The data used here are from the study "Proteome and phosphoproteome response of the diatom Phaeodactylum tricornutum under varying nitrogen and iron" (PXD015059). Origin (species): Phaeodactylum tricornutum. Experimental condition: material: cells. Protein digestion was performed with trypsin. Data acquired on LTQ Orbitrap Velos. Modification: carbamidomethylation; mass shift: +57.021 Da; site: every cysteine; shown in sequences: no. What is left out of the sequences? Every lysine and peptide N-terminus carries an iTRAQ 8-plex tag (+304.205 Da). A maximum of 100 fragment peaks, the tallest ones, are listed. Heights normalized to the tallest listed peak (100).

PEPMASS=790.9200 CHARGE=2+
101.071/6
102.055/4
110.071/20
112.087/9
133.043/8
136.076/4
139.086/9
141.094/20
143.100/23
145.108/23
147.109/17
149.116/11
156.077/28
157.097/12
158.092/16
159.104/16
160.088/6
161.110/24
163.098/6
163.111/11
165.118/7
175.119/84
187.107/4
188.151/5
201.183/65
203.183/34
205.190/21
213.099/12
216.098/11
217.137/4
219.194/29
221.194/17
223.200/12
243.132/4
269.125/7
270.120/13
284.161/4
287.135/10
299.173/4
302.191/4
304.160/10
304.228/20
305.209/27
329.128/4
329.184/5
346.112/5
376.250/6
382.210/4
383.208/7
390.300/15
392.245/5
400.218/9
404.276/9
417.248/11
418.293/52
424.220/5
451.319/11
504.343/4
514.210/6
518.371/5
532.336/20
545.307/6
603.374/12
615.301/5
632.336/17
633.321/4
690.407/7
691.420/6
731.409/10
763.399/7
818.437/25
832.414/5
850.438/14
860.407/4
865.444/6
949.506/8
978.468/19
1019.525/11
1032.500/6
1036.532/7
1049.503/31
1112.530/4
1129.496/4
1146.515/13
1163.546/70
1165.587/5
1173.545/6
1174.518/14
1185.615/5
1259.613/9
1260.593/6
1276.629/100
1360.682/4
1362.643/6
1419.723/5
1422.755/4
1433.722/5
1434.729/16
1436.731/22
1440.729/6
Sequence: LNACSVSQLER (prob. 0.99)
Formula: C58[13C]7H113N20[15N]O22S; Backbone bonds with an ion: 10 of 10; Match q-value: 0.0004; Order not fixed by the main ion series: none
Peaks accounted for:
y1: 175.119
y2: 304.160
y3: 417.248
y4: 545.307
y5: 632.336
y6: 731.409
y7: 818.437
y8: 978.468
y9: 1049.503
y10: 1163.546
b1: 418.293
b2: 532.336
b3: 603.374
b4: 763.399
b5: 850.438
b6: 949.506
b7: 1036.532
y1-NH3: 158.092
y2-NH3: 287.135
y3-NH3: 400.218
y5-NH3: 615.301
y10-NH3: 1146.515
b5-H2O: 832.414
b7-NH3: 1019.525
a1: 390.300
a2: 504.343
internal SQL: 329.184
immonium Q: 101.071
immonium E: 102.055
immonium R-NH3: 112.087
immonium C(cam): 133.043